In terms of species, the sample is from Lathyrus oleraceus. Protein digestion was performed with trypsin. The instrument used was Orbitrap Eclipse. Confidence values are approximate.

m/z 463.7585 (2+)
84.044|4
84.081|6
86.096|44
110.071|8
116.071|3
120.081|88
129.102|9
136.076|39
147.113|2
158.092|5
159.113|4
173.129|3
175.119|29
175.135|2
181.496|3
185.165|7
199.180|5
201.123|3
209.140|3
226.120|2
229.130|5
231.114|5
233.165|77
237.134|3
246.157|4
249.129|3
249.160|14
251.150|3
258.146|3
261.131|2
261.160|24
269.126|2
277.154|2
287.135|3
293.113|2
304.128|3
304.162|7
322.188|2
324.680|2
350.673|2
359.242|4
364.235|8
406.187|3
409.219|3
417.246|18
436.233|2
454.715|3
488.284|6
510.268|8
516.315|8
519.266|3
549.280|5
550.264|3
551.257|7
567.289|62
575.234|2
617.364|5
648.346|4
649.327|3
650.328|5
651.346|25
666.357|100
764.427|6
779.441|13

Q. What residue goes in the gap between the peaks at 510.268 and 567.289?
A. Taking the difference yields 57.021, in agreement with glycine (G), residue mass 57.021.

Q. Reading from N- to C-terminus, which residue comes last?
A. Arginine, symbol R.

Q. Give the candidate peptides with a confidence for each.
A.
1) FLVGTYAR - 0.99

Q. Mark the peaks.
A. 86.096 [immonium L/I], 120.081 [immonium F], 136.076 [immonium Y], 158.092 [y1-NH3], 175.119 [y1], 229.130 [y2-NH3], 233.165 [a2], 246.157 [y2], 258.146 [internal VGT], 261.160 [b2], 324.680 [y6-H2O(2+)], 409.219 [y3], 417.246 [b4], 510.268 [y4], 549.280 [y5-H2O], 550.264 [y5-NH3], 567.289 [y5], 648.346 [y6-H2O], 649.327 [y6-NH3], 666.357 [y6], 779.441 [y7]
Likely co-fragmented peptide: YLYEIAR (2+, m/z 464.25): 277.154 [b2], 359.242 [y3], 488.284 [y4], 651.346 [y5], 764.427 [y6]